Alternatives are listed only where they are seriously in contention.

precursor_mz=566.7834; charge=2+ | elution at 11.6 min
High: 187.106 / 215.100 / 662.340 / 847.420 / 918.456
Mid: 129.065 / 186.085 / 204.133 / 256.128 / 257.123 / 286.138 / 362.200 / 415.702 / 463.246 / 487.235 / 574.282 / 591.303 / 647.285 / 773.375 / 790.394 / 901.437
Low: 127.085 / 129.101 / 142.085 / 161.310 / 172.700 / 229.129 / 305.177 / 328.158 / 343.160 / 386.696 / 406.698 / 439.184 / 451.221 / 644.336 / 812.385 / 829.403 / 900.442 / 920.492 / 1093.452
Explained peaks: 129.065 int AG; 129.101 y1-H2O; 186.085 int GQ; 187.106 a2; 204.133 y2; 215.100 b2; 257.123 int AGQ; 286.138 b3; 305.177 y3; 328.158 int QAQ; 343.160 b4; 362.200 y4; 386.696 y8-H2O^2+; 415.702 y9-NH3^2+; 451.221 y10-NH3^2+; 463.246 y5; 574.282 y6-NH3; 591.303 y6; 644.336 y7-H2O; 662.340 y7; 773.375 y8-NH3; 790.394 y8; 829.403 y9-H2O; 847.420 y9; 900.442 y10-H2O; 901.437 y10-NH3; 918.456 y10
Call: DVAGQAQTGTGK [99%]
Modified residues: none | Elemental formula: C45H77N15O19 | Calculated monoisotopic mass: 1131.5520 Da | Mass error: +0.2 ppm | Bonds covered: 9 of 11 | Order not fixed by the main ion series: D1-V2, G11-K12

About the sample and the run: Cleaved with trypsin. These are HCD spectra acquired on Orbitrap Exploris 480.